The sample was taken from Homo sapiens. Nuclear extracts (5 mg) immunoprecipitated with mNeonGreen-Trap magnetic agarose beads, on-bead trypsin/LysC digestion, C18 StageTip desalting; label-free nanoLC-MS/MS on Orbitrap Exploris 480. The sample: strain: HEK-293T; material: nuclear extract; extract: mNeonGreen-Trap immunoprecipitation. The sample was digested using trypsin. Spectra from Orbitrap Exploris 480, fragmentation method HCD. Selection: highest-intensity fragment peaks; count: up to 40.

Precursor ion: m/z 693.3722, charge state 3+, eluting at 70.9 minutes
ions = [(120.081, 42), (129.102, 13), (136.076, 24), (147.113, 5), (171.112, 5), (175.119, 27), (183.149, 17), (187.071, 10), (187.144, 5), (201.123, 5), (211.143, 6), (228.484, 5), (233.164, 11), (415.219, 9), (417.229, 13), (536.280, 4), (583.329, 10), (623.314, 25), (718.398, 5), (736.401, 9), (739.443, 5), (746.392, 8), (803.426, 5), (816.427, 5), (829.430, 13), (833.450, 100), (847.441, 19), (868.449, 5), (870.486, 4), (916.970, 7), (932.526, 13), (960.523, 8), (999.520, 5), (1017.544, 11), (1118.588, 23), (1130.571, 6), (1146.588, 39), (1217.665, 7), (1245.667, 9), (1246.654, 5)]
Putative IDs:
#1 ARQLNYTIGEVPISFVDR | 99%
Molecular formula: C93H148N26O28
Monoisotopic mass: 2077.0956 Da
Error: -0.4 ppm
Share of listed intensity explained: 85%
Bond coverage: 11 of 17
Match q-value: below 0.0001
Species: Homo sapiens
Precursor neutral mass: 2077.095 Da
Order not fixed by the main ion series: A1-N5, F15-D17
Labelled peaks: 120.081 -> immonium F, 136.076 -> immonium Y, 171.112 -> internal IG, 175.119 -> y1, 183.149 -> internal PI-CO, 187.071 -> internal GE, 201.123 -> internal IS, 211.143 -> internal PI, 415.219 -> b7-H2O++, 417.229 -> y7++, 536.280 -> y4, 583.329 -> b5, 623.314 -> y5, 718.398 -> a6, 736.401 -> y6, 746.392 -> b6, 816.427 -> y7-NH3, 829.430 -> b7-H2O, 833.450 -> y7, 847.441 -> b7, 932.526 -> y8, 960.523 -> b8, 1017.544 -> b9, 1118.588 -> y10, 1146.588 -> b10, 1217.665 -> a11, 1245.667 -> b11